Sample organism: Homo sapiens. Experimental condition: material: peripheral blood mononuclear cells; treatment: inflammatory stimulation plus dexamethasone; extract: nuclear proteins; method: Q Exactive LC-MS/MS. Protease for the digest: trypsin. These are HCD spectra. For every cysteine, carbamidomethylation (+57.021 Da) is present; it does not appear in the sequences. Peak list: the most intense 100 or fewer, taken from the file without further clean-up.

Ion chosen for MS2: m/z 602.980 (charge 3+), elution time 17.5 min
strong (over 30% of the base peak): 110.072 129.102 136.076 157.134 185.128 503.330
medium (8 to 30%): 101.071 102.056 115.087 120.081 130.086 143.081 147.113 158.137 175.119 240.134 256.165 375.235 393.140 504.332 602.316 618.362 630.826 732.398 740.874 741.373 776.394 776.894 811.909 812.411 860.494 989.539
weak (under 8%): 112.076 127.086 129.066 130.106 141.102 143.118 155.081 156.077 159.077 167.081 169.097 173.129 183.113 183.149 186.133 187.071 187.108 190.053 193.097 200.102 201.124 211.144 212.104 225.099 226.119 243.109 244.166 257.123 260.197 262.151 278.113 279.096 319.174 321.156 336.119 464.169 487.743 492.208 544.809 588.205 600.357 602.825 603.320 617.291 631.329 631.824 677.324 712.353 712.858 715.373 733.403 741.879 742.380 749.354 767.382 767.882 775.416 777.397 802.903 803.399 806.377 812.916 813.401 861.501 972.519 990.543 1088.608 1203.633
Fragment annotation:
- 147.113: y1
- 260.197: y2
- 503.330: y4
- 618.362: y5
- 732.398: y6
- 860.494: y7
- 989.539: y8
- 1088.608: y9
- 544.809: y9^2
- 1203.633: y10
- 740.874: y13^2
- 776.394: y14^2
- 811.909: y15^2
- 185.128: b2
- 256.165: b3
- 129.102: y1-H2O
- 130.086: y1-NH3
- 715.373: y6-NH3
- 972.519: y8-NH3
- 767.382: y14-H2O^2
- 767.882: y14-NH3^2
- 802.903: y15-H2O^2
- 803.399: y15-NH3^2
- 157.134: a2
- 101.071: int AG-CO
- 115.087: int AA-CO
- 129.066: int AG
- 143.081: int AA
- 200.102: int AAG
- 257.123: int AAGG
- 278.113: int GGY
- 279.096: int YD
- 336.119: int GYD
- 393.140: int GGYD
- 102.056: immonium E
- 136.076: immonium Y
- 130.106: y1-H2O M+1
- 158.137: a2 M+1
- 186.133: b2 M+1
- 504.332: y4 M+1
- 733.403: y6 M+1
- 741.373: y13^2 M+1
- 741.879: y13^2 M+2
- 742.380: y13^2 M+3
- 776.894: y14^2 M+1
- 777.397: y14^2 M+2
- 812.411: y15^2 M+1
- 812.916: y15^2 M+2
- 861.501: y7 M+1
- 990.543: y8 M+1
Top candidate: ALAAGGYDVEKNN(+0.98)SRIK 90%
Monoisotopic mass: 1805.9272 Da
Matched intensity: 69%
Bonds covered: 12 of 16
Source protein: Histone H1.5 (H1-5, P16401)
Position in protein: 68-84
Observed mass: 1805.918 Da
Order taken from the database: A1-L2, G5-Y7, S14-R15